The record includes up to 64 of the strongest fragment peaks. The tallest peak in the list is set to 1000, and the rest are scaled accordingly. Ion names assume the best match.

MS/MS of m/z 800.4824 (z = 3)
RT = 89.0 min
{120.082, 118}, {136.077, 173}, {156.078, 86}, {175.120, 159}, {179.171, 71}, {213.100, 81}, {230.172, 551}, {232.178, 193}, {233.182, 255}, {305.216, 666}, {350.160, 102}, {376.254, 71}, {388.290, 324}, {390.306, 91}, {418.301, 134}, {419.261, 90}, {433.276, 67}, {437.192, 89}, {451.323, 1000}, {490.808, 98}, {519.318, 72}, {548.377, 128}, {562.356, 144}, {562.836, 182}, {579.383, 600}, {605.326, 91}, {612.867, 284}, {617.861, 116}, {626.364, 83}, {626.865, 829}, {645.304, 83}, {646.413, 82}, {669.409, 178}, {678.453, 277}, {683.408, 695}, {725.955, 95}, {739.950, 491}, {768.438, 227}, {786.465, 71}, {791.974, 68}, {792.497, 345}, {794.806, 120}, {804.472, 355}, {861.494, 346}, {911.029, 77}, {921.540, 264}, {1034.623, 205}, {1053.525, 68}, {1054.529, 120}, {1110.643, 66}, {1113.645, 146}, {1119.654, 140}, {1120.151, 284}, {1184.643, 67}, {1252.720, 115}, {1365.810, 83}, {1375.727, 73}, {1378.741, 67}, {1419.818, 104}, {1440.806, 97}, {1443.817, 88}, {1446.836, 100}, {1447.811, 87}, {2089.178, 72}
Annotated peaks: y1+ 451.323, y2+ 579.383, y3+ 678.453, y4+ 792.497, y5+ 921.540, y6+ 1034.623, y10+ 1419.818, b1+ 419.261, b3++ 490.808, b4++ 519.318, b5++ 562.836, b6+ 1252.720, b6++ 626.865, b7+ 1365.810, b7++ 683.408, b8++ 739.950, b9++ 804.472, b10++ 861.494, b11++ 911.029, y2-NH3+ 562.356, b6-H2O++ 617.861, precursor-NH3+++ 794.806, whole tag 305.216
Interpretation: [TMTpro]-NK[TMTpro]EGSQLLENVQK[TMTpro]
Conf.: almost certain
Elemental formula: C86[13C]21H182N22[15N]6O32; Share of listed intensity explained: 57%; Cleavages seen: 11 of 12; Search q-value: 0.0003; From protein: Nuclear receptor coactivator 7 (Ncoa7, Q6DFV7)

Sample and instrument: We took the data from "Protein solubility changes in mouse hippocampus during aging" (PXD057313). Origin (species): Mus musculus. Digest: trypsin. Measured on Orbitrap Exploris 480 (HCD).